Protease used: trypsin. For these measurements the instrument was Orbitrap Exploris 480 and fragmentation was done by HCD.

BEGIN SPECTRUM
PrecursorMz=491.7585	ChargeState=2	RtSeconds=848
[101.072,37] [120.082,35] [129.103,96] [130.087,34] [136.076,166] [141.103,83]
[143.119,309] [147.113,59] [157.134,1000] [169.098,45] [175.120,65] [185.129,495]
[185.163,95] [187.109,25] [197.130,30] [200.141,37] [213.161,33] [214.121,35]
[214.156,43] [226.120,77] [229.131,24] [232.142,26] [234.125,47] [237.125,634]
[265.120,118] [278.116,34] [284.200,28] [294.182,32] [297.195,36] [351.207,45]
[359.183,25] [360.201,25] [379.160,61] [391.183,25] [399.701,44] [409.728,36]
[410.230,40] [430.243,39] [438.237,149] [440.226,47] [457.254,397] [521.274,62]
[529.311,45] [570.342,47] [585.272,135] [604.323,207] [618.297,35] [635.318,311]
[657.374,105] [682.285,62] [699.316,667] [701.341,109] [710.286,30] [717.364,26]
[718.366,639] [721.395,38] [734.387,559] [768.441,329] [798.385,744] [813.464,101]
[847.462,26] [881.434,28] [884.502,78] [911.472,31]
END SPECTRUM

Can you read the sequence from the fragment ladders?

Taking the precursor at m/z 491.7585 with its charge of 2+, we get a neutral mass of 981.502 Da.

y ladder, read from the C-terminal end, beginning with water plus a proton (19.018):
y1 147.113: +128.095 = K
y2 294.182: +147.069 = F
y3 351.207: +57.025 = G
y4 438.237: +87.030 = S
y5 585.272: +147.035 = M(+15.99)
y6 699.316: +114.044 = N
y7 798.385: +99.069 = V
y8 911.472: +113.087 = L/I
Last y ion to MH+: 71.04 = A

Take a proton (1.007) as the start and read the b series from the N-terminus:
b2 185.129: +184.122 = possibly A + L/I
b3 284.200: +99.071 = V

The peptide ALVNM[+15.9949]SGFK is the match, with a theoretical mass of 981.495 Da. The ladders do not distinguish L from I.

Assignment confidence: near certain, 99%
Fragment annotation: 147.113 = y(1), 294.182 = y(2), 351.207 = y(3), 438.237 = y(4), 585.272 = y(5), 699.316 = y(6), 798.385 = y(7), 399.701 = y(7)++, 911.472 = y(8), 185.129 = b(2), 284.200 = b(3), 129.103 = y(1)-H2O, 130.087 = y(1)-NH3, 521.274 = y(5)-CH4SO, 635.318 = y(6)-CH4SO, 682.285 = y(6)-NH3, 734.387 = y(7)-CH4SO, 391.183 = y(7)-NH3++, 157.134 = a(2), 120.082 = Imm-F
Probably co-isolated: TYNFPQGR, 2+, precursor 491.74. Ions: 175.120 = y(1), 232.142 = y(2), 265.120 = b(2), 360.201 = y(3), 379.160 = b(3), 457.254 = y(4), 604.323 = y(5), 718.366 = y(6), 881.434 = y(7)